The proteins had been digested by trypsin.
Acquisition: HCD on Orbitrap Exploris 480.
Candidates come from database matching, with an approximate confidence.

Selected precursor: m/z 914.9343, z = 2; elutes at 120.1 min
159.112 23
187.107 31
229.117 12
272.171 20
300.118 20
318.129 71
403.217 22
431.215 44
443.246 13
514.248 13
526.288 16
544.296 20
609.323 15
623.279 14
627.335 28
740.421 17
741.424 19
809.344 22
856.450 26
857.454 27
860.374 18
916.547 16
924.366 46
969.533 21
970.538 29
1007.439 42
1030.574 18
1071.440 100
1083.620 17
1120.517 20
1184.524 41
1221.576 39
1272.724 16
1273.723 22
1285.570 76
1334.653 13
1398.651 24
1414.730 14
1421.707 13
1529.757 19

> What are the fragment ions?
623.279 -> y5, 809.344 -> y7 +AD, 924.366 -> y8 +D, 1071.440 -> y9 +F, 1184.524 -> y10 +L, 1285.570 -> y11 +T, 1398.651 -> y12 +L, 318.129 -> b3 +TTD, 431.215 -> b4 +L, 544.296 -> b5 +L, 860.374 -> y8-CH4SO, 1007.439 -> y9-CH4SO, 1120.517 -> y10-CH4SO, 1221.576 -> y11-CH4SO, 1334.653 -> y12-CH4SO, 300.118 -> b3-H2O, 526.288 -> b5-H2O, 627.335 -> b6-H2O, 740.421 -> b7-H2O, 403.217 -> a4, 229.117 -> DL internal, 443.246 -> TDLL internal

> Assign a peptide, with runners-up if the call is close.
{"TTDLLTLFDADEATM(ox)R": "near certain"}